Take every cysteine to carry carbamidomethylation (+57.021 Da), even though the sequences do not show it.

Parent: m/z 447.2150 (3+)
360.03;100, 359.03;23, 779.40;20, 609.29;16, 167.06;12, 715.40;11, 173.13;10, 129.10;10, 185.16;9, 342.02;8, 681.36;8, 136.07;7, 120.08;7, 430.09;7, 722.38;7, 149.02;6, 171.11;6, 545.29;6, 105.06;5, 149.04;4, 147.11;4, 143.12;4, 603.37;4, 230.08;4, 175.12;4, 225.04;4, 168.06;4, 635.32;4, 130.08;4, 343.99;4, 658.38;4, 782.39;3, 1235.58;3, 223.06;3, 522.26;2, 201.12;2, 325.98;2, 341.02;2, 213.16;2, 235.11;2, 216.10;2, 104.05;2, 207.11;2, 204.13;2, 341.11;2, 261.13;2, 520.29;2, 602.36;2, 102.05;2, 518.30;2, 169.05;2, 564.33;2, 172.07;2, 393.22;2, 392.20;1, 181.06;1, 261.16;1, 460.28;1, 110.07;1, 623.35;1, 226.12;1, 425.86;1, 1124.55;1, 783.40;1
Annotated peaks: imm. M at 104.05, imm. F at 120.08, y1-H2O at 129.10, y1-NH3 at 130.08, y1 at 147.11, b2 at 216.10, y2-NH3 at 261.13, y3 at 392.20, y4 at 520.29, y5 at 635.32, y6 at 782.39, y9 at 1124.55, y10-NH3 at 1235.58
Sequences that fit:
* SQDNLFDKNMK, 0.90
Calculated mass: 1338.6238 Da | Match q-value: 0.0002 | Protein match: Microtubule-associated protein (Tb11.01.3805, Q382Y3) | Position in protein: 36-46 | Precursor neutral mass: 1338.623 Da | Order taken from the database: S1-Q2, D3-L5, N9-M10

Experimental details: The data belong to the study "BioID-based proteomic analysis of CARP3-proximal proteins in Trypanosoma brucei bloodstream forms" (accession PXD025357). The material is from Trypanosoma brucei. The study asks which proteins lie close to the flagellar tip protein CARP3, which is needed for social motility and tsetse fly salivary gland colonization in Trypanosoma brucei. Recorded for this sample: material: cells; time: bloodstream form. For digestion, trypsin was used. The mass spectrometer was Q Exactive. Fragment peaks have been charge-reduced to 1+ wherever their charge could be determined.